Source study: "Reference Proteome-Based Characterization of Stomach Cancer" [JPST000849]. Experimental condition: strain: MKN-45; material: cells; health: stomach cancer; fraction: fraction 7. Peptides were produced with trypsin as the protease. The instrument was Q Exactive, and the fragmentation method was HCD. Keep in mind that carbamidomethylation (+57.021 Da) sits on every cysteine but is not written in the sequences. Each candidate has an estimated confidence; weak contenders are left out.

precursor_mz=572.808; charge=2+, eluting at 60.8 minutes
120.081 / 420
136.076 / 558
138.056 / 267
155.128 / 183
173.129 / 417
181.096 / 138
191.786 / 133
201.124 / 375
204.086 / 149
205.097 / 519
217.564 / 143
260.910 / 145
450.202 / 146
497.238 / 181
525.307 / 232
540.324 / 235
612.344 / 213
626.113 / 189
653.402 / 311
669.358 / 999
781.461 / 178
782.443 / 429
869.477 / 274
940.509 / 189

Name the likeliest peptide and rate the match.
#1 FGASLGSLSSGR[Label:13C(6)]	99%

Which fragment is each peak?
120.081 = F immonium | 173.129 = internal SL-CO | 201.124 = internal SL | 205.097 = b2 | 525.307 = y5 | 612.344 = y6 | 669.358 = y7 | 782.443 = y8 | 869.477 = y9 | 940.509 = y10

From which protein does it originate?
Peroxisomal acyl-coenzyme A oxidase 3 (ACOX3, O15254), residues 297 to 308.

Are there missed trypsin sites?
None were missed.